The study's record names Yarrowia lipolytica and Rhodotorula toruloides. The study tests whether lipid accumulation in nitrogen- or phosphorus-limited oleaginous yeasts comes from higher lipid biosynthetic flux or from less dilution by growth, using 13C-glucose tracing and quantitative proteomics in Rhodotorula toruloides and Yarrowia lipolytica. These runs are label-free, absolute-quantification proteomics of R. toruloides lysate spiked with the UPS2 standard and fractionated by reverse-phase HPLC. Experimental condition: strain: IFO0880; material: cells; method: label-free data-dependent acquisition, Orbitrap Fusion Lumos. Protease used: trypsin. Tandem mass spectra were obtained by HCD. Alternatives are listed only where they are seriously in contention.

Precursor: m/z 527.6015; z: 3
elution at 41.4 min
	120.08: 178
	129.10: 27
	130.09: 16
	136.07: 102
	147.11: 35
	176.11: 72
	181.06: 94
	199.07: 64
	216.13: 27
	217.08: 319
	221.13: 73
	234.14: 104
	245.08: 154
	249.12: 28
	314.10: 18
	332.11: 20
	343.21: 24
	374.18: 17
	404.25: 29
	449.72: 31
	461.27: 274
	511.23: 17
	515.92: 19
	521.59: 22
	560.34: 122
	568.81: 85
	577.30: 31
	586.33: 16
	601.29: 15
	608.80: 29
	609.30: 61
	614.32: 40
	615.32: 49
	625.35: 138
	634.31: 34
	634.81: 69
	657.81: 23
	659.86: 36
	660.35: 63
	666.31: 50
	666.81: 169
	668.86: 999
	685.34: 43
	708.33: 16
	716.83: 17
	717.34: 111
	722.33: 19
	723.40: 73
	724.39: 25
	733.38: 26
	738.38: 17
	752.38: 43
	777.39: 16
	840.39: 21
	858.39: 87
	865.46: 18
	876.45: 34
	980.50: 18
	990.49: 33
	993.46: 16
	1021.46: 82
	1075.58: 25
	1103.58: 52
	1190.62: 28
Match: DESLREQYVGGLSK
Confidence: 99%
Molecular formula: C67H109N19O25 | Theoretical neutral mass: 1579.7842 Da | Bonds covered: 11 of 13 | Stretches of unproven order: E6-Q7, G11-L12
Labelled peaks: 147.11 y1+; 234.14 y2+; 404.25 y4+; 461.27 y5+; 560.34 y6+; 723.40 y7+; 980.50 y9+; 568.81 y10++; 625.35 y11++; 668.86 y12++; 733.38 y13++; 245.08 b2+; 332.11 b3+; 601.29 b5+; 858.39 b7+; 1021.46 b8+; 511.23 b8++; 129.10 y1-H2O+; 130.09 y1-NH3+; 216.13 y2-H2O+; 659.86 y12-H2O++; 660.35 y12-NH3++; 724.39 y13-H2O++; 314.10 b3-H2O+; 840.39 b7-H2O+; 217.08 a2+; 993.46 a8+; 136.07 imm. Y